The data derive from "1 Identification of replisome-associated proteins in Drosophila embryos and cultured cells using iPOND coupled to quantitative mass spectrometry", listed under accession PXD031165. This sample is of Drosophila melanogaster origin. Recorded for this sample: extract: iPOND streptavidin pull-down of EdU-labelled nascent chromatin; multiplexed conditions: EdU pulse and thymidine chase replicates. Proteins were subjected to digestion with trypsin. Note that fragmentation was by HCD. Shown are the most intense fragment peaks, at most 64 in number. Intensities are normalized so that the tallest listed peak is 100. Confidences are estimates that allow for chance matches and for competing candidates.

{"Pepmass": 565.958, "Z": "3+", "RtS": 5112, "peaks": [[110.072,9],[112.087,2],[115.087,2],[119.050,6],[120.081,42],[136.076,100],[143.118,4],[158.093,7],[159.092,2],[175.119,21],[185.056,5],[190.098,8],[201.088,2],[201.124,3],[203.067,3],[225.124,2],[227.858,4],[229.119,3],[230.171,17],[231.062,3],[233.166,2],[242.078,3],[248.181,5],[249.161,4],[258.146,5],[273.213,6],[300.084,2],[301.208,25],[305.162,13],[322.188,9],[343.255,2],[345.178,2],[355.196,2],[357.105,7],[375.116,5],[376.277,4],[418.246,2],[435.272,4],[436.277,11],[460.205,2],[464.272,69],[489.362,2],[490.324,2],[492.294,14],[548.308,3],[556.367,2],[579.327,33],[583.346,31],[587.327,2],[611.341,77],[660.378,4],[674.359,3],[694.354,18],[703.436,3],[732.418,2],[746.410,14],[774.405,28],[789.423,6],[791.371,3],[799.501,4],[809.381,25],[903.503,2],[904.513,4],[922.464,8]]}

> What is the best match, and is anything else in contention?
[TMT6plex]-AYFYLDDSGIFR (near certain, 99%)

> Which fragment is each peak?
{"136.076": "immonium Y", "611.341": "b3+", "464.272": "b2+", "120.081": "immonium F", "579.327": "y5+", "583.346": "a3+", "774.405": "b4+", "301.208": "b1+", "809.381": "y7+", "175.119": "y1+", "694.354": "y6+", "230.171": "intact tag", "492.294": "y4+", "746.410": "a4+", "305.162": "y2-NH3+", "436.277": "a2+", "322.188": "y2+", "922.464": "y8+", "158.093": "y1-NH3+", "273.213": "a1+", "375.116": "int DDSG", "258.146": "int SGI", "185.056": "int DS-H2O", "435.272": "y3+", "229.119": "int LD", "231.062": "int DD", "203.067": "int DS", "791.371": "y7-H2O+", "201.124": "int LD-CO", "112.087": "immonium R-NH3", "418.246": "y3-NH3+"}

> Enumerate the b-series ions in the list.
b1, b2, b3 and b4.

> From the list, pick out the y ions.
y1, y2, y3, y4, y5, y6, y7 and y8.